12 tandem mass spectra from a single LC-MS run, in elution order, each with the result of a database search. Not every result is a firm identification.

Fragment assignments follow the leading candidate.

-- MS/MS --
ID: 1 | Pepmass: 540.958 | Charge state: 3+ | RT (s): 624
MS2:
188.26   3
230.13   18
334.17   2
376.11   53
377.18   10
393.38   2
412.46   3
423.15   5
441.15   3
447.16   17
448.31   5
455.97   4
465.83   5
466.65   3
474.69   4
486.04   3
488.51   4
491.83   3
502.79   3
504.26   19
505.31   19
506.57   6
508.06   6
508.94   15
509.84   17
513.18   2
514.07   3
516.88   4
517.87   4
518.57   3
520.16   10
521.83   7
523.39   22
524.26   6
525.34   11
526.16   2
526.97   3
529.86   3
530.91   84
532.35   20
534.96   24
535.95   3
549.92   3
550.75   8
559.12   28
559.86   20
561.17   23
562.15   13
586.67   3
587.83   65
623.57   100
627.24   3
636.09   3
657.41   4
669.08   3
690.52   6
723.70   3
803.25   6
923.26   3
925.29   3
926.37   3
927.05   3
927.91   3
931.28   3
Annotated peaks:
376.11  y1 +K(tmt)
447.16  y2 +A
504.26  y3 +G
561.17  y4 +G
517.87  y8++
803.25  b5
931.28  b6 +Q
530.91  b7++ +E
587.83  b9++ +GG
623.57  b10++ +A
534.96  precursor-H2O+++
377.18  y1 iso1
448.31  y2 iso1
Interpretation: (tmt)-QQTSEQEGGAK(tmt) - 0.99
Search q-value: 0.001
Measured neutral mass: 1619.852 Da
Residues whose order the peaks leave open: Q1-T3, S4-E5

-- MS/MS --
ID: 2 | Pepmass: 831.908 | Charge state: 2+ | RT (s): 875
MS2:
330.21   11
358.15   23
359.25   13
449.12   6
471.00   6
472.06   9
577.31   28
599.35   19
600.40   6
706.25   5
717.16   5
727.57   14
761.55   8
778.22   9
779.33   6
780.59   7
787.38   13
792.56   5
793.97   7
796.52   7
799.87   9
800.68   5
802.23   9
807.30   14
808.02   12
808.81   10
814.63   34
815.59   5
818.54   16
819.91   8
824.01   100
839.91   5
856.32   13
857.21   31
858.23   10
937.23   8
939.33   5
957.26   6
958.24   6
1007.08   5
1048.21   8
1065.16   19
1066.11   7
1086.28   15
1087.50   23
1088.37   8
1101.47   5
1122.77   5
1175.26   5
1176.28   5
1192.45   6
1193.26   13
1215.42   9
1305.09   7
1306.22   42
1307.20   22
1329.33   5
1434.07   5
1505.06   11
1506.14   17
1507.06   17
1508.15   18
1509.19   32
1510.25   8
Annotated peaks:
449.12  y3 +NC(cam)R
577.31  y4 +Q
706.25  y5 +E
807.30  y6 +T
1192.45  y9 +QQE
358.15  b1 +(tmt)-Q
599.35  b3 +LQ
727.57  b4 +Q
856.32  b5 +E
939.33  b6-H2O
330.21  a1
600.40  b3 iso1
Interpretation: (tmt)-QLQQETEQNC(cam)R - 0.99
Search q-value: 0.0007
Measured neutral mass: 1661.801 Da
Residues whose order the peaks leave open: N9-R11

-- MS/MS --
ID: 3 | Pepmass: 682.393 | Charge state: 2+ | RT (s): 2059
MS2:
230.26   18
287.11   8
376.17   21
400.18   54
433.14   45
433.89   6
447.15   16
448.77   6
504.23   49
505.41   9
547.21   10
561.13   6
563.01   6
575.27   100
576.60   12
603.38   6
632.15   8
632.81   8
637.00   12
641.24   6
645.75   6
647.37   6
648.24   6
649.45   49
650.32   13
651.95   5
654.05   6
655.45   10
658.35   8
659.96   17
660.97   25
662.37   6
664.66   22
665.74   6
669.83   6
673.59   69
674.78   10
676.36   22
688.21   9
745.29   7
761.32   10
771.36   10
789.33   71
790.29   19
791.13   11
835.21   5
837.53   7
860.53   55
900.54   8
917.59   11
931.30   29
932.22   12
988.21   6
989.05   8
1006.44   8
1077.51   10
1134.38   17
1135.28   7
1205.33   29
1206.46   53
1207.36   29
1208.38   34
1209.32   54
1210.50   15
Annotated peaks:
376.17  y1 +K(tmt)
433.14  y2 +G
504.23  y3 +A
688.21  y5 +IA
917.59  y7 +QT
1077.51  y8 +C(cam)
287.11  b1 +(tmt)-G
447.15  b2 +C(cam)
676.36  b4 +QT
860.53  b6 +IA
931.30  b7 +A
900.54  y7-NH3
658.35  b4-H2O
547.21  a3
648.24  a4
761.32  a5
575.27  y4 or b3
771.36  b5-H2O or y6-H2O
789.33  y6 or b5
673.59  precursor-H2O++
505.41  y3 iso1
932.22  b7 iso1
Interpretation: (tmt)-GC(cam)QTIAAGK(tmt) - 0.99
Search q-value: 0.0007
Measured neutral mass: 1362.771 Da
Residues whose order the peaks leave open: Q3-T4, I5-A6

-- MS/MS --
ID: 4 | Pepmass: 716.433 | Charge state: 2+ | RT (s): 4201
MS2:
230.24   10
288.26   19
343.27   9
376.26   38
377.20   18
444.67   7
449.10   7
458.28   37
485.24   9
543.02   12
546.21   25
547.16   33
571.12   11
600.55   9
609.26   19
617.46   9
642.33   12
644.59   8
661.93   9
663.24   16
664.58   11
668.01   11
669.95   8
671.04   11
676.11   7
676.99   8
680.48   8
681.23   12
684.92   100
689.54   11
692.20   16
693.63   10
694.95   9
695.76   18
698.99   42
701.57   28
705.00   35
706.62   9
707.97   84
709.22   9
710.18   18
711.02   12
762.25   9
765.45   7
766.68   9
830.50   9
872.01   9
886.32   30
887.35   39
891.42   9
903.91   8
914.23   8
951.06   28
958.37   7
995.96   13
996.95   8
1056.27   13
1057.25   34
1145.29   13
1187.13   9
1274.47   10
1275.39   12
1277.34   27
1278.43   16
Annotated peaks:
376.26  y1 +K(tmt)
546.21  y3 +AV
762.25  y5 +TD
485.24  b3 +(tmt)-AAL
886.32  b7
1056.27  b9 +AV
458.28  y2-NH3
571.12  a4
Interpretation: (tmt)-AALNATDAVK(tmt) - 0.55
Measured neutral mass: 1430.851 Da

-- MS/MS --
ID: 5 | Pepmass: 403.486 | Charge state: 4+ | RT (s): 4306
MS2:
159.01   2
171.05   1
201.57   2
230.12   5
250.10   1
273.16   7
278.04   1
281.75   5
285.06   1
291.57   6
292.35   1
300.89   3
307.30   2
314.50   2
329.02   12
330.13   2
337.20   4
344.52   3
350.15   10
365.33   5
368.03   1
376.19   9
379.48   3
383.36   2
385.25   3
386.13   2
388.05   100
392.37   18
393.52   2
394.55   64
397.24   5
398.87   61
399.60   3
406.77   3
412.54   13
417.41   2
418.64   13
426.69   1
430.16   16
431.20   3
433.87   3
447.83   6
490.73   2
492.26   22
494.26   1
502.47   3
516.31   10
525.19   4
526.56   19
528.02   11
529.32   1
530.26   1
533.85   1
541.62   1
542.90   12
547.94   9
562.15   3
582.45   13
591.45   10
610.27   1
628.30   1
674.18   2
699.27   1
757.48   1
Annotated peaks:
376.19  y1 +K(tmt)
562.15  y2 +W
281.75  y2++
350.15  y3++ +H
418.64  y4++ +H
492.26  y5++ +F
542.90  y6++ +T
591.45  y7++ +P
394.55  y7+++
329.02  b1 +(tmt)-V
430.16  b2 +T
388.05  b5++ +PTF
525.19  b7++ +HH
412.54  b8+++ +W
582.45  y7-H2O++
516.31  b7-H2O++
398.87  precursor-H2O++++
159.01  imm W
431.20  b2 iso1
Interpretation: (tmt)-VTPTFHHWK(tmt) - 0.99
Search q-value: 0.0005
Measured neutral mass: 1609.915 Da
Residues whose order the peaks leave open: none

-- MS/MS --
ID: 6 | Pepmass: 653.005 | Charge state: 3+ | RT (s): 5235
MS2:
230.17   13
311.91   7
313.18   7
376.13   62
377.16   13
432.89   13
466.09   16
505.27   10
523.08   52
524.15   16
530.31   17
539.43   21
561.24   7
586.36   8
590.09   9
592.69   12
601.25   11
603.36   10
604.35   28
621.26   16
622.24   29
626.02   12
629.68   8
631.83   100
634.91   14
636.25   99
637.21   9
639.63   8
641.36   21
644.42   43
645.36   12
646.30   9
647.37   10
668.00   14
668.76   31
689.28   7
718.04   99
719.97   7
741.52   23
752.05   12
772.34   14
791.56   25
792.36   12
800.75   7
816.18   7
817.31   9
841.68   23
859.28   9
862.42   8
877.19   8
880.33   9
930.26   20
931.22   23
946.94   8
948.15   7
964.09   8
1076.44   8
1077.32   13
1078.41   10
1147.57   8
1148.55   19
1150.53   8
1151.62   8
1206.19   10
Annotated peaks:
376.13  y1 +K(tmt)
523.08  y2 +M(ox)
622.24  y3 +V
880.33  y5 +EE
636.25  y9++
800.75  y12++ +AEE
859.28  b6
930.26  b7 +A
466.09  b7++
1077.32  b8 +F
539.43  b8++
668.76  b10++ +EE
718.04  b11++ +V
862.42  y5-H2O
377.16  y1 iso1
524.15  y2 iso1
1078.41  b8 iso1
Interpretation: (tmt)-QAEETAAFEEVM(ox)K(tmt) - 0.99
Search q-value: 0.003
Measured neutral mass: 1955.993 Da
Residues whose order the peaks leave open: A2-E4, T5-A6

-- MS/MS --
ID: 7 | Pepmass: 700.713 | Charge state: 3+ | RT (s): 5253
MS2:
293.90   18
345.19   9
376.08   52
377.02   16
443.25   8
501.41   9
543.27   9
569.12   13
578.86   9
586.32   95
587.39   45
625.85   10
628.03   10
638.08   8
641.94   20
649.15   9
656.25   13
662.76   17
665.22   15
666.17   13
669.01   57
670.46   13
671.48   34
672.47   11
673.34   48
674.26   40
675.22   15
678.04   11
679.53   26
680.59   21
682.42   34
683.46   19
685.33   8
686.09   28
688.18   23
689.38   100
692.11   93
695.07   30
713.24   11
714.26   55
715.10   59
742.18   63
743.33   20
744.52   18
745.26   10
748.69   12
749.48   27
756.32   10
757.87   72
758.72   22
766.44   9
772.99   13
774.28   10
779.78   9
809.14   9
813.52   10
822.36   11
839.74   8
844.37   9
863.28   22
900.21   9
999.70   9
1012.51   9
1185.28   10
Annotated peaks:
376.08  y1 +K(tmt)
586.32  y3 +PL
293.90  y3++
673.34  y4 +S
715.10  y11++
779.78  y12++ +Q
543.27  b3 +(tmt)-EAI
671.48  b4 +Q
742.18  b5 +A
714.26  b11++
757.87  b12++ +S
822.36  b6-NH3
377.02  y1 iso1
587.39  y3 iso1
672.47  b4 iso1
743.33  b5 iso1
Interpretation: (tmt)-EAIQAPSEENESPLK(tmt) - 0.99
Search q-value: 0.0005
Measured neutral mass: 2099.117 Da
Residues whose order the peaks leave open: E1-I3, P6-E11, P13-L14

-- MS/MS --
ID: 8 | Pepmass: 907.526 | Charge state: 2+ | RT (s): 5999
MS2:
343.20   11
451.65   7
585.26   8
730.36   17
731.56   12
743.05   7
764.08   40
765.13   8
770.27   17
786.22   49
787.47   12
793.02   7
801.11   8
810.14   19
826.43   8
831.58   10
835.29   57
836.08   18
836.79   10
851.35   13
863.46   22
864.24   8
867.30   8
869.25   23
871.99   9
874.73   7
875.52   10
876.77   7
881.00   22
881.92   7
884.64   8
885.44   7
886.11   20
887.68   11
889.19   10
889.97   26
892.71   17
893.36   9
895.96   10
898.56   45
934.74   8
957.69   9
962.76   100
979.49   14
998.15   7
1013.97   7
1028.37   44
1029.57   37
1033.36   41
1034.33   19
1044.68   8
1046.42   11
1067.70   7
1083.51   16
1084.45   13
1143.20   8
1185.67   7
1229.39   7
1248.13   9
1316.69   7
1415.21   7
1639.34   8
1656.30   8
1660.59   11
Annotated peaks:
730.36  y4
831.58  y5 +T
1044.68  y7 +VN
1229.39  y10 +GGA
343.20  b1 +(tmt)-L
585.26  b3 +EL
770.27  b6 +GGA
869.25  b7 +V
851.35  b7-H2O
898.56  precursor-H2O++
Interpretation: (tmt)-LELGGAVNTPQEK(tmt) - 0.90
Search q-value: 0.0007
Measured neutral mass: 1813.037 Da
Residues whose order the peaks leave open: E2-L3, G4-A6, P10-K13

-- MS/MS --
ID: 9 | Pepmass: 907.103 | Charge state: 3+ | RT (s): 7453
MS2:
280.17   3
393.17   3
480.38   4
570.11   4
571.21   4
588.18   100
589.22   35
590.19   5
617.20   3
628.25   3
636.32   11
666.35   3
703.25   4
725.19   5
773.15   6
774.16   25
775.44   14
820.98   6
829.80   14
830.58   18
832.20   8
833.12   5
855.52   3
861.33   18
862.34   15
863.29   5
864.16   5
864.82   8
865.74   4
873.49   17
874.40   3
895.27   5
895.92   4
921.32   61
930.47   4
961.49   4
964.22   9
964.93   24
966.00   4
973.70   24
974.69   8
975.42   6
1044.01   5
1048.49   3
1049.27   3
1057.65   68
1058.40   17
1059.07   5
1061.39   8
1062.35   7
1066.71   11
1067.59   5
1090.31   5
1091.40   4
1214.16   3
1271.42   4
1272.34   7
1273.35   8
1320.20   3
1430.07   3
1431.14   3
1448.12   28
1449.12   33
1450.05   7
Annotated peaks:
588.18  y5
774.16  y6 +W
861.33  y7 +S
1061.39  y9 +SL
1271.42  y11 +PL
636.32  y11++
703.25  b5
832.20  b6 +E
961.49  b7 +E
1090.31  b8 +E
829.80  b13++
873.49  b14++ +S
973.70  b16++ +LS
1066.71  b17++ +W
570.11  y5-H2O
921.32  b15-H2O++
964.22  b16-H2O++
1057.65  b17-H2O++
589.22  y5 iso1
1091.40  b8 iso1
Interpretation: (tmt)-ATETAEEEDDQPLSLSWPTNTR - 0.99
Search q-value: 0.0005
Measured neutral mass: 2718.287 Da
Residues whose order the peaks leave open: A1-A5, D9-Q11, P12-L13, P18-R22

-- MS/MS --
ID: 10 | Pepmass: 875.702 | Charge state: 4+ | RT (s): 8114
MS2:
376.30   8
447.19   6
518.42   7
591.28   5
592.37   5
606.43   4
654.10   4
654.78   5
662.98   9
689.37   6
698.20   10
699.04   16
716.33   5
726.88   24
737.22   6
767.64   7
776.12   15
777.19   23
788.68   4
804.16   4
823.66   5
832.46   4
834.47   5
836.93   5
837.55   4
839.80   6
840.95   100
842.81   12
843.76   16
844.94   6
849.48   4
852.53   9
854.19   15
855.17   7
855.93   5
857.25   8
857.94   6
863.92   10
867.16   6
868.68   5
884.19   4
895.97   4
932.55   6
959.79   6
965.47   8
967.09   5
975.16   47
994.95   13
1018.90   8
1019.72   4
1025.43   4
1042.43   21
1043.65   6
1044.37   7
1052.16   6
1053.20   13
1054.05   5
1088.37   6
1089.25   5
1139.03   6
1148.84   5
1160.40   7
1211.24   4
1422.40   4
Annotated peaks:
376.30  y1 +K(tmt)
518.42  y3 +AA
975.16  y18++
1053.20  y20++ +GV
662.98  b10++
726.88  b12++ +AG
895.97  b16++
Interpretation: (tmt)-DSLYTSM(ox)PALAGVPAADSVTTSTQTEAAAAK(tmt) - 0.90
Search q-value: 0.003
Measured neutral mass: 3498.779 Da
Residues whose order the peaks leave open: D1-L10, P14-A16, D17-A28

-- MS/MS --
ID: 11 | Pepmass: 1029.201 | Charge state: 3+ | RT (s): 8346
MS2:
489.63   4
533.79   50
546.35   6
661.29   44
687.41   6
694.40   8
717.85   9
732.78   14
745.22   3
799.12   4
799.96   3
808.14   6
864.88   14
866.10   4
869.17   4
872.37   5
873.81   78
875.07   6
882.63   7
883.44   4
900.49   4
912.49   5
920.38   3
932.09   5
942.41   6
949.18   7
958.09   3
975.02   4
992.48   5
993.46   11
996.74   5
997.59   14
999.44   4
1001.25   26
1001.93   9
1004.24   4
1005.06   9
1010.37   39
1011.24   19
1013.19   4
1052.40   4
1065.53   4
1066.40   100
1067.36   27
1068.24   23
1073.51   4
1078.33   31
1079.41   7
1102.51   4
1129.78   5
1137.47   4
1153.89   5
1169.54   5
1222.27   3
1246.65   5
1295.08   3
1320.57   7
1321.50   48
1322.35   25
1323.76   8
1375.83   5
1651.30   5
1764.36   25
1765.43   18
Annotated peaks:
546.35  y3 +GLK(tmt)
872.37  y7
1066.40  y9 +PP
533.79  y9++
1137.47  y10 +A
1321.50  y12 +PS
661.29  y12++
717.85  y13++ +L
912.49  y18++
920.38  b5
1078.33  b7 +GT
1764.36  b15
882.63  b15++
975.02  b17++ +PS
1010.37  b18++ +A
873.81  b15-H2O++
1001.25  b18-H2O++
1067.36  y9 iso1
1079.41  b7 iso1
1322.35  y12 iso1
1765.43  b15 iso1
Interpretation: (tmt)-WDYPEGTPSGGSSTLPSAPPPASAGLK(tmt) - 0.90
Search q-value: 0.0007
Measured neutral mass: 3084.581 Da
Residues whose order the peaks leave open: W1-E5, G6-T7, P8-S9, G10-T14, P16-S17, P21-A24, G25-K27

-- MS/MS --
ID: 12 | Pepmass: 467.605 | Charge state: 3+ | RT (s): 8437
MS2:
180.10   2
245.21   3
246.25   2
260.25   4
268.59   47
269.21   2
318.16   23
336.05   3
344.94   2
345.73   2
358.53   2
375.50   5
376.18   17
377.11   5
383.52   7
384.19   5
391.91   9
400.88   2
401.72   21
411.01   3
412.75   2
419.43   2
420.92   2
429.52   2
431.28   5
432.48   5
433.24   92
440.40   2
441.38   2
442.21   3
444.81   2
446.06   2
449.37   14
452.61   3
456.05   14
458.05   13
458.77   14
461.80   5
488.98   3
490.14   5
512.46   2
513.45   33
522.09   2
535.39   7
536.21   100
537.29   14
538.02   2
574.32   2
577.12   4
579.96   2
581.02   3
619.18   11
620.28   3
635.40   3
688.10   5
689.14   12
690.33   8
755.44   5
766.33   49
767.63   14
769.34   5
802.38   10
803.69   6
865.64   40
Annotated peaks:
376.18  y1 +K(tmt)
536.21  y2 +C(cam)
268.59  y2++
635.40  y3 +V
318.16  y3++
391.91  y4++ +F
456.05  y5++ +E
619.18  b3 +(tmt)-FIE
766.33  b4 +F
433.24  b5++ +V
513.45  b6++ +C(cam)
537.29  y2 iso1
620.28  b3 iso1
Interpretation: (tmt)-FIEFVC(cam)K(tmt) - 0.99
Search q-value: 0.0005
Measured neutral mass: 1399.793 Da
Residues whose order the peaks leave open: F1-I2

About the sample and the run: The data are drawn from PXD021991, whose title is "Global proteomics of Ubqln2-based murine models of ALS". Species in the dataset: Homo sapiens and Mus musculus. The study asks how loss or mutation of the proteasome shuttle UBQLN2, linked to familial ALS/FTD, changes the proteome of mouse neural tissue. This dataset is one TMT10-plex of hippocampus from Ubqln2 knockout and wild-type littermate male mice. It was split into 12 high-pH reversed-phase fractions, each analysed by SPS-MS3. Sample conditions: material: hippocampus; tmt channels: Ubqln2 knockout and wild type littermates mixed; method: TMT10-plex SPS-MS3, Orbitrap Fusion; fraction: 7. Proteolysis: trypsin. Peptide fragmentation: CID. Expect fragment mass errors of up to 0.5 m/z.